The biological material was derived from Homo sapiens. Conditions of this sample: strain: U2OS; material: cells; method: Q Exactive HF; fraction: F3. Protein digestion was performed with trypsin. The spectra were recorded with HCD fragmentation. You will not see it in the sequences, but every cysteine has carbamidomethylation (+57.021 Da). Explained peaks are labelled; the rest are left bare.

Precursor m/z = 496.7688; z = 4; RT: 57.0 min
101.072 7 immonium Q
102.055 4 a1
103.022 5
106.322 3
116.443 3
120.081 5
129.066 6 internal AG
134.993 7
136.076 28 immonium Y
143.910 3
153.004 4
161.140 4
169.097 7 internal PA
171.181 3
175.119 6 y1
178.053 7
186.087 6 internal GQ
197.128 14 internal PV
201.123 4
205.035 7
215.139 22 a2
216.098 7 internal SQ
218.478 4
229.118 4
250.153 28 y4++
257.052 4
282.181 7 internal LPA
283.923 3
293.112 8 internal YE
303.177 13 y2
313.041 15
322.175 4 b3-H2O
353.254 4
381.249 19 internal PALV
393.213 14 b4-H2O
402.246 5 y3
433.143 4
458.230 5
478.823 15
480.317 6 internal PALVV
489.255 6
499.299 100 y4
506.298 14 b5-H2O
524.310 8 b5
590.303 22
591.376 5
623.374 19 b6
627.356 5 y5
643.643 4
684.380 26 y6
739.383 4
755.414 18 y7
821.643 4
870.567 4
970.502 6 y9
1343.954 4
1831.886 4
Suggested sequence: ELPALVVYESQAGQPVQR (confidence 99%)
Chemical formula: C88H142N24O28 | Calculated mass: 1983.0425 Da | Share of listed intensity explained: 71% | Taxon: Homo sapiens | Residues the ladder does not order: E1-L5, V7-E9, S10-Q11